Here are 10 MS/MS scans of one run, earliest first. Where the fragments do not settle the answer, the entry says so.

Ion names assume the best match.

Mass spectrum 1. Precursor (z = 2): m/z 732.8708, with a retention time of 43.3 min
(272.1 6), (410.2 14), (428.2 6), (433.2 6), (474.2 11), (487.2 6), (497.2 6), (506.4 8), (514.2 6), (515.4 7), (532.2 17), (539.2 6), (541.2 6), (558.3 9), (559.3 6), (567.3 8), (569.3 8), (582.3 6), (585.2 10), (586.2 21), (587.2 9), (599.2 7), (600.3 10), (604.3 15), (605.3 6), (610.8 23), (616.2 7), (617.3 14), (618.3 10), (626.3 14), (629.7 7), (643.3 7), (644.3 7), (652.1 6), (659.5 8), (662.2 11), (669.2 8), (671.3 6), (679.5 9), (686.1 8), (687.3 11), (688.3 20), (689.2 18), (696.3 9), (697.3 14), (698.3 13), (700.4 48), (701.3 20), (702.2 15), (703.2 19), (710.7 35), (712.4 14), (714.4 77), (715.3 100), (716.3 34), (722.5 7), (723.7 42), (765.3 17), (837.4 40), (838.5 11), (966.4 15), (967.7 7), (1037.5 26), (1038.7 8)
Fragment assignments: y6 = 700.4, p-H2O 2+ = 723.7, y7 = 837.4, y9 = 1037.5, y5-NH3 = 586.2, y6 isotope = 701.3, b8 = 765.3, y8 = 966.4, y13 2+ = 697.3, b5-H2O or y7-H2O 2+ = 410.2, y11 2+ = 626.3, y7 isotope = 838.5, y4 = 474.2, a7 = 600.3, y5-H2O = 585.2, y5-NH3 isotope = 587.2, y9 isotope = 1038.7, b5 = 428.2
Best match: AAATLAEHPEAVER
ID confidence: confident, 99%
Competing matches: nothing close
Molecular formula: C62H101N19O22; Monoisotopic mass: 1463.7369 Da; Share of listed intensity explained: 34%; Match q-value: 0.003; Stretches of unproven order: T4-L5, P9-E10, A11-R14

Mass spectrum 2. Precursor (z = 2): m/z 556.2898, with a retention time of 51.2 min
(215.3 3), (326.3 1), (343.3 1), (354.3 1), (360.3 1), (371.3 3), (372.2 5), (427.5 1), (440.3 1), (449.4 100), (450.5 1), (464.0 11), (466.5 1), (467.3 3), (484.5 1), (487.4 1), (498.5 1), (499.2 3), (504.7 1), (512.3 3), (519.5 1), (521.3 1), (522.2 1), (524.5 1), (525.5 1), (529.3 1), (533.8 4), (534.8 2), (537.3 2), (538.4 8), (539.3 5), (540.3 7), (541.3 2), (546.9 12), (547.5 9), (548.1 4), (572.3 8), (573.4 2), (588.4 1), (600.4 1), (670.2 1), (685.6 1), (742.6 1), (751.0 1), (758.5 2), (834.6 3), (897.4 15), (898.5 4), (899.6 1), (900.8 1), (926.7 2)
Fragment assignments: y8 2+ = 449.4, y8 = 897.4, p-H2O 2+ = 546.9, y5 = 572.3, b5 = 540.3, y8 isotope = 898.5, b2 = 215.3, a5 = 512.3, b5 isotope = 541.3, y5 isotope = 573.4
Best match: LTPDLPDANR
ID confidence: possible, 55%
Competing matches: another sequence or form - possible, 45%

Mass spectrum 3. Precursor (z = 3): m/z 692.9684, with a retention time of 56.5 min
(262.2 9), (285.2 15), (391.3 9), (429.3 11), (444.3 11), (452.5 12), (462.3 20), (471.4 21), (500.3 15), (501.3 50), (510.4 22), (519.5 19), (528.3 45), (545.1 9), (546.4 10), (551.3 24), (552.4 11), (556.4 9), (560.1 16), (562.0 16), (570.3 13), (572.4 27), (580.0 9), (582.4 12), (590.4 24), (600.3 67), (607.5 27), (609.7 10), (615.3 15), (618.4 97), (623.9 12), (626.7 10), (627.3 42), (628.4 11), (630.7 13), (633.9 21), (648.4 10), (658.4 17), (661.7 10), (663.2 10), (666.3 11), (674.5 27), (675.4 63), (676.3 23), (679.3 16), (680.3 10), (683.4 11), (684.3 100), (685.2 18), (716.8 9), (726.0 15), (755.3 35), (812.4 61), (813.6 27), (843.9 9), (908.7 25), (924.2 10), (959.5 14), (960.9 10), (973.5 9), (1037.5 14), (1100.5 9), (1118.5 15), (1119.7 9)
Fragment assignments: y7 = 684.3, y9 = 812.4, y6 = 627.3, y8 = 755.3, y9 isotope = 813.6, y18 2+ = 908.7, y4 or y10-H2O 2+ = 471.4, y7 isotope = 685.2, b10 = 1118.5, b14 2+ = 726.0, y10 = 959.5, y5 = 570.3, y6 isotope = 628.4, b12 2+ = 661.7, b3 = 391.3, y17 2+ = 843.9, b2 = 262.2, b10 isotope = 1119.7
Best match: FNEDGTHDTTFGAGGVTHVD
ID confidence: probable, 90%
Competing matches: nothing close
Molecular formula: C88H125N25O34; Monoisotopic mass: 2075.8821 Da; Share of listed intensity explained: 33%; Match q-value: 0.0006; Stretches of unproven order: F1-N2, D4-T10, V16-D20

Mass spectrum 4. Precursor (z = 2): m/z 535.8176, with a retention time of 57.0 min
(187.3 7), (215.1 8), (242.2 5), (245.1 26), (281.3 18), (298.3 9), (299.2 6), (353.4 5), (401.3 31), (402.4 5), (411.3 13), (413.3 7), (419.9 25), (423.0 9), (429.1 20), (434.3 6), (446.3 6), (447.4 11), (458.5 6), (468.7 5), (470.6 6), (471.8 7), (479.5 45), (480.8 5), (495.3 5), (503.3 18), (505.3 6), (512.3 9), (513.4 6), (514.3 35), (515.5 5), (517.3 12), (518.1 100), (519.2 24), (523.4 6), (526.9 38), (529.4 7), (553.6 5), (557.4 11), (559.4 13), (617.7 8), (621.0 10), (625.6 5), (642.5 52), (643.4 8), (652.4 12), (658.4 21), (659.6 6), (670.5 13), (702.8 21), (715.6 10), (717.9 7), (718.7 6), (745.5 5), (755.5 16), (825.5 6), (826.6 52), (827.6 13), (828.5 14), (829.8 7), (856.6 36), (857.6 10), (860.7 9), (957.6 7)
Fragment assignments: y5 = 642.5, b7 = 826.6, y8 2+ = 479.5, p-H2O 2+ = 526.9, y7 = 856.6, y4 = 514.3, y3 = 401.3, y2 = 245.1, y7-H2O 2+ = 419.9, y6 = 755.5, b4-H2O = 411.3, b7 isotope = 827.6, b6 = 670.5, b6-H2O = 652.4, b5 = 557.4, y7 isotope = 857.6, b3-H2O = 298.3, b2 = 215.1, y5 isotope = 643.4, y8 = 957.6, a5 = 529.4, a2 = 187.3, y3 isotope = 402.4, y4 isotope = 515.5
Best match: ITTIQIRPE
ID confidence: confident, 99%
Competing matches: nothing close
Molecular formula: C47H83N13O15; Monoisotopic mass: 1069.6132 Da; Share of listed intensity explained: 51%; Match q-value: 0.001; Stretches of unproven order: P8-E9

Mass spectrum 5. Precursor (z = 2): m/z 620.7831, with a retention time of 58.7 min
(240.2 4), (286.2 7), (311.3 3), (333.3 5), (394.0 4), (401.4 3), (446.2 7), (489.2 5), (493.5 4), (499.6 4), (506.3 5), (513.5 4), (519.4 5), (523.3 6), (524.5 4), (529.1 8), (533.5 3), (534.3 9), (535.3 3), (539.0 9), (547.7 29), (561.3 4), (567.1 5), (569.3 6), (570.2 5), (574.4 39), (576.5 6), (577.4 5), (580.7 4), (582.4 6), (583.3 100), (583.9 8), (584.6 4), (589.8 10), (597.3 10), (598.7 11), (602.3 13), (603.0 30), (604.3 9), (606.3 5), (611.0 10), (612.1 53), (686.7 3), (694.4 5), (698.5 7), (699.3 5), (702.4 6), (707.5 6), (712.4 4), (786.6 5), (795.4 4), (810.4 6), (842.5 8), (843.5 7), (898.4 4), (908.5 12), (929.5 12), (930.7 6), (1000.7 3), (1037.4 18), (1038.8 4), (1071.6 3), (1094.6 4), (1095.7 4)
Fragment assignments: b11 2+ = 583.3, p-H2O 2+ = 612.1, b11-H2O 2+ = 574.4, b9 = 1037.4, b8 = 908.5, b5 = 534.3, y5 = 446.2, y7 = 707.5, y4 = 333.3, a5 = 506.3, b6 = 694.4, b10 = 1094.6, b7 = 795.4, b5 isotope = 535.3
Best match: HPDAIC[Carbamidomethyl]TLEGAG
ID confidence: confident, 99%
Competing matches: nothing close
Molecular formula: C51H81N15O19S; Monoisotopic mass: 1239.5554 Da; Share of listed intensity explained: 44%; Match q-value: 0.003; Stretches of unproven order: H1-I5

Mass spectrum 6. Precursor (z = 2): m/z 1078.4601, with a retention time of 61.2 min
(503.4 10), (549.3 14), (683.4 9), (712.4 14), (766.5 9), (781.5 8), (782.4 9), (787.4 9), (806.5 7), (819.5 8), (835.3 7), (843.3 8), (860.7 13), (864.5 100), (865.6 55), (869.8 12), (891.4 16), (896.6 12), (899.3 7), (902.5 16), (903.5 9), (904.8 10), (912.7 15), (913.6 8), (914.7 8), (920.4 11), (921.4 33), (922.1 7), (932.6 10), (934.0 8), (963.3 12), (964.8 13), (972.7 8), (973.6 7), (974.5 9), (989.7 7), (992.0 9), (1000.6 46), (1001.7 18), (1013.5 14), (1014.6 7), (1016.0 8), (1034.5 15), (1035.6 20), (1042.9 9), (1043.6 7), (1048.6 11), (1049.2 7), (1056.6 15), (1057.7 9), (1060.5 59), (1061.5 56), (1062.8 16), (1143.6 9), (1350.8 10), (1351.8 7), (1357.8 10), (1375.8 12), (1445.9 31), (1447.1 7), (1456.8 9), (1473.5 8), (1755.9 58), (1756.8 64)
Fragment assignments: y17 isotope = 1756.8, y17 = 1755.9, b10 = 912.7, y9 = 1056.6, a8 = 712.4, b11 = 1013.5, b14 = 1375.8, y8 = 896.6, b14-H2O = 1357.8, y9 isotope = 1057.7, y14-NH3 = 1456.8, b7 = 683.4, y10 = 1143.6, y7 = 781.5, y14 = 1473.5, b10 isotope = 913.6, b11 isotope = 1014.6
Best match: SLAEPGQGTATSC[Carbamidomethyl]DPSSFESQ
ID confidence: possible, 55%
Competing matches: another sequence or form - possible, 45%

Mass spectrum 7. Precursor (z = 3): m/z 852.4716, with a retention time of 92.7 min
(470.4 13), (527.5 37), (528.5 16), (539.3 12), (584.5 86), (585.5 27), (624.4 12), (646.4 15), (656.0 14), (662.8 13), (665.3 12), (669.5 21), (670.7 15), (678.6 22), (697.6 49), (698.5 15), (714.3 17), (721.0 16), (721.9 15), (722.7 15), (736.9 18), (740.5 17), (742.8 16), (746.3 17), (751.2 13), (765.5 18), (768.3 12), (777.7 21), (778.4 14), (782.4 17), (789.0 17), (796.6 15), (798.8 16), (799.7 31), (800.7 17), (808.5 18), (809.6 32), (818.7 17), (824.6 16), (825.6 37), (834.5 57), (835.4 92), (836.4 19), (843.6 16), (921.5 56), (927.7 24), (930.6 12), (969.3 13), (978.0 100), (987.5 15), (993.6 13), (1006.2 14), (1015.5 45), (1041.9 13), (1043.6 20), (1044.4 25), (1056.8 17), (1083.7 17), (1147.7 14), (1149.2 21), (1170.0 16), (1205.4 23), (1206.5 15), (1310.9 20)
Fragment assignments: y6 = 584.5, y18 2+ or b18-H2O 2+ = 921.5, y7 = 697.6, b20 2+ = 1015.5, y5 = 527.5, b8-NH3 = 825.6, y6 isotope = 585.5, b24 2+ = 1205.4, b12 = 1310.9, b10 = 1083.7, b7 = 714.3, y8 = 798.8, y5 isotope = 528.5, b8-H2O = 824.6, y7 isotope = 698.5, b12 2+ = 656.0, y4 = 470.4
Best match: TVITGQNQLQNLGDFGATLGGPILK
ID confidence: probable, 90%
Competing matches: nothing close
Molecular formula: C113H187N31O36; Monoisotopic mass: 2554.3755 Da; Share of listed intensity explained: 34%; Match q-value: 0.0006; Stretches of unproven order: T1-N7, Q8-Q10, N11-L12, G13-A17, P22-L24

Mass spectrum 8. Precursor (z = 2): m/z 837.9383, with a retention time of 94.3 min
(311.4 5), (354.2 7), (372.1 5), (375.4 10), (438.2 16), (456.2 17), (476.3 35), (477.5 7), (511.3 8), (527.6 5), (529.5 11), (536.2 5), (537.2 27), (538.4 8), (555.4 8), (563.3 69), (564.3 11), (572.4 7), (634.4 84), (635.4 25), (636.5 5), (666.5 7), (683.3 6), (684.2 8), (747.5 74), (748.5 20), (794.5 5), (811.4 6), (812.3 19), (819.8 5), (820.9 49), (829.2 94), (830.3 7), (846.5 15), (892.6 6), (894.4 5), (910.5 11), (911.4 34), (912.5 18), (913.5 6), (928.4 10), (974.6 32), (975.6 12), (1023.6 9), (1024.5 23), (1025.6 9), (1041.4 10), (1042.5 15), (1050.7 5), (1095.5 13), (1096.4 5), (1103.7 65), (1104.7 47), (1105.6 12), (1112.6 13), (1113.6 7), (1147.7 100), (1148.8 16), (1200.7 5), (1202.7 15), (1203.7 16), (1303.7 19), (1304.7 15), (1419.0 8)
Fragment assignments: p-H2O 2+ = 829.2, y6 = 634.4, y7 = 747.5, y5 = 563.3, y10 = 1103.7, y10 isotope = 1104.7, y4 = 476.3, b9-NH3 = 911.4, y9 = 974.6, y6 isotope = 635.4, b10-NH3 = 1024.5, y7 isotope = 748.5, b8-NH3 = 812.3, y12 = 1303.7, b9-NH3 isotope = 912.5, b5-NH3 = 456.2, y12 isotope = 1304.7, y8 = 846.5, y11 = 1202.7, b11 = 1112.6, b11-NH3 = 1095.5, y9 isotope = 975.6, y5 isotope = 564.3, y3 = 375.4, b9 = 928.4, b10 = 1041.4, b10-H2O = 1023.6, b10-NH3 isotope = 1025.6, b7-NH3 = 684.2, b6-NH3 = 555.4, b11 isotope = 1113.6, b6 = 572.4, b4-H2O = 354.2, y4 isotope = 477.5, b8-H2O = 811.4, b7-H2O = 683.3, b4 = 372.1, b11-NH3 isotope = 1096.4
Best match: QGADTVEQVIASTLSR
ID confidence: confident, 99%
Competing matches: nothing close
Molecular formula: C69H119N21O27; Monoisotopic mass: 1673.8584 Da; Share of listed intensity explained: 70%; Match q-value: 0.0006; Stretches of unproven order: Q1-D4, L14-R16

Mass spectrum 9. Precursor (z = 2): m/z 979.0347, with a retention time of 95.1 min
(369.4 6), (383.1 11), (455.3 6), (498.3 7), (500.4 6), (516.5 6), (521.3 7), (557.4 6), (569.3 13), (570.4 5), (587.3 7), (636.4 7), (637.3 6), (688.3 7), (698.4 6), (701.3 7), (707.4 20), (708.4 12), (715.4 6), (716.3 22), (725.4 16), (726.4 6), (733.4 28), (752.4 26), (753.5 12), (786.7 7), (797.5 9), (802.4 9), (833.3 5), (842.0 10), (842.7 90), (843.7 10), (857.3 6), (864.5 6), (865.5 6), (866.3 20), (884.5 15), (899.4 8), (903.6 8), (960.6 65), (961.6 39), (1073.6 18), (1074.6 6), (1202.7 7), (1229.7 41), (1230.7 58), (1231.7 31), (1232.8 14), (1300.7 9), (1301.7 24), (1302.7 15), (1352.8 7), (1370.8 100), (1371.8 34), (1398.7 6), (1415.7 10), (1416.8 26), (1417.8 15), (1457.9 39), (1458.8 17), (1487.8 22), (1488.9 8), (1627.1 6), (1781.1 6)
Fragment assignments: y13 = 1370.8, y9 = 960.6, y9 isotope = 961.6, y14 = 1457.9, y13 isotope = 1371.8, y10 = 1073.6, y14 isotope = 1458.8, b9 = 884.5, b6-H2O = 569.3, y7 = 802.4, y8 = 903.6, y13-H2O = 1352.8, y11 = 1202.7, y6 = 701.3, b6 = 587.3, b5 = 500.4, b16 = 1627.1, y10 isotope = 1074.6
Best match: ILMAASPAELGTTLQEALK
ID confidence: confident, 99%
Competing matches: nothing close
Molecular formula: C86H149N21O28S; Monoisotopic mass: 1956.0602 Da; Share of listed intensity explained: 37%; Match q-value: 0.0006; Stretches of unproven order: I1-A5, P7-A8, L14-E16, A17-K19

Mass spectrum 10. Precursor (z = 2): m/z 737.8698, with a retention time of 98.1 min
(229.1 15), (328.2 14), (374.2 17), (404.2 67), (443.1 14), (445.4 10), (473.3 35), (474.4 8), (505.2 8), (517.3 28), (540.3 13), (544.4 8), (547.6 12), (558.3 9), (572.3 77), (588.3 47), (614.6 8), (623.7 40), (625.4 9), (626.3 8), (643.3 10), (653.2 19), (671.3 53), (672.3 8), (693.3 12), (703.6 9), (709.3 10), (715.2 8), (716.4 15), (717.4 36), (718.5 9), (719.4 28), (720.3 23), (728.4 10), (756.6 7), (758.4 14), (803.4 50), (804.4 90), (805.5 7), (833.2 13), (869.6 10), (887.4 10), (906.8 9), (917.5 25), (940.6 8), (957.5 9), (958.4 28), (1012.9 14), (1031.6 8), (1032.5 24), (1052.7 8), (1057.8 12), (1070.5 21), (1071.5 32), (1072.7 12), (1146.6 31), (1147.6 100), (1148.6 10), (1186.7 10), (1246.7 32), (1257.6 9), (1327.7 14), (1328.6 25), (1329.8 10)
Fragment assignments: y11 = 1147.6, y8 = 804.4, y4 = 404.2, b6 = 671.3, y6 = 588.3, y12 2+ = 623.7, y7 = 717.4, y12 = 1246.7, b10 = 1071.5, y5 = 517.3, b9 = 958.4, y9 = 917.5, b13 = 1328.6, y10 = 1032.5, b2 = 229.1, b4 = 443.1, b3 = 328.2, b7 = 758.4, b5-H2O = 540.3, b13 isotope = 1329.8, a6 = 643.3, b8 = 887.4, y11 isotope = 1148.6, b11 = 1186.7, y7 isotope = 718.5, b12 = 1257.6, b5 = 558.3, b9-H2O = 940.6, b6 isotope = 672.3, y8 isotope = 805.5
Best match: DLVDDLSQ[Deamidated]ALDAAK
ID confidence: confident, 99%
Competing matches: nothing close
Molecular formula: C62H103N15O26; Monoisotopic mass: 1473.7199 Da; Share of listed intensity explained: 59%; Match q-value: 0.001; Stretches of unproven order: D1-L2

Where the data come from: The sample was prepared from Myxococcus xanthus DK 1622. The sample: strain: DK1622; material: colony cells from interaction zone; medium: CTT agar (1.5%); pairing: wild type with wild type (non-boundary); genotype: wild type. The protease used was trypsin. The instrument was LTQ Orbitrap Velos, and the fragmentation method was CID. MS2 resolution: low (0.5 m/z tolerance).